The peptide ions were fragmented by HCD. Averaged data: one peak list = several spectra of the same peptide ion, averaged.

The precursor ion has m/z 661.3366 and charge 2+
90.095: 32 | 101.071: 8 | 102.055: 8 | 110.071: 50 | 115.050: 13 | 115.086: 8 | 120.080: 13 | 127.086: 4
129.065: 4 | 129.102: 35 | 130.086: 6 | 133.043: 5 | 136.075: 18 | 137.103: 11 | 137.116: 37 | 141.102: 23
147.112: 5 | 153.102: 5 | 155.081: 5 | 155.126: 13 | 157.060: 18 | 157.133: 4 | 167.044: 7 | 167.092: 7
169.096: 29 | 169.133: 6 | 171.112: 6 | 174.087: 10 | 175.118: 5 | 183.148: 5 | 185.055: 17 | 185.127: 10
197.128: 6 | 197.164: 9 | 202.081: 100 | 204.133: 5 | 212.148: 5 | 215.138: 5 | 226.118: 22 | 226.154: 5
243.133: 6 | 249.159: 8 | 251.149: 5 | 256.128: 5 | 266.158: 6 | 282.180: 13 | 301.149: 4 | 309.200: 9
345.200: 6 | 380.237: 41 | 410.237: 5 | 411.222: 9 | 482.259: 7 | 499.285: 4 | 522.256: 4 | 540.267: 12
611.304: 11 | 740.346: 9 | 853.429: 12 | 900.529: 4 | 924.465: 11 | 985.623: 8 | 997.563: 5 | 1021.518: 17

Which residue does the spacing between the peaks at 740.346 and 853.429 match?
The step is 113.083; leucine or isoleucine (L/I) has residue mass 113.084 and matches it.

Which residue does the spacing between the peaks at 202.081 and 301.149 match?
The residue mass of valine (V) is 99.068, which matches the gap of 99.068.

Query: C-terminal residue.
Lysine (K)

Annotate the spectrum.
y1+ +K(+8.01) 155.126, y3+ +PQ 380.237, y4+ +C(+57.02) 540.267, y5+ +A 611.304, y6+ +E 740.346, y7+ +L 853.429, y8+ +A 924.465, y9+ +P 1021.518, b2+ +SN 202.081, b3+ +V 301.149, y1-H2O+ 137.116, y2-NH3+ 266.158, y4-H2O+ 522.256, b2-NH3+ 185.055, a2+ 174.087, int(PAL) 282.180, int(PALE) 411.222, int(PALEA) 482.259, imm Q 101.071, imm E 102.055, imm C(cam) 133.043

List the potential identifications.
SNVPALEAC(+57.02)PQK(+8.01) [very strong]

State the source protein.
Small ribosomal subunit protein uS12 (rpsL, P0A7S3), residues 19 to 30.

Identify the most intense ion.
m/z 202.081 corresponds to b2+, i.e. the first 2 residues (SN), charge 1+.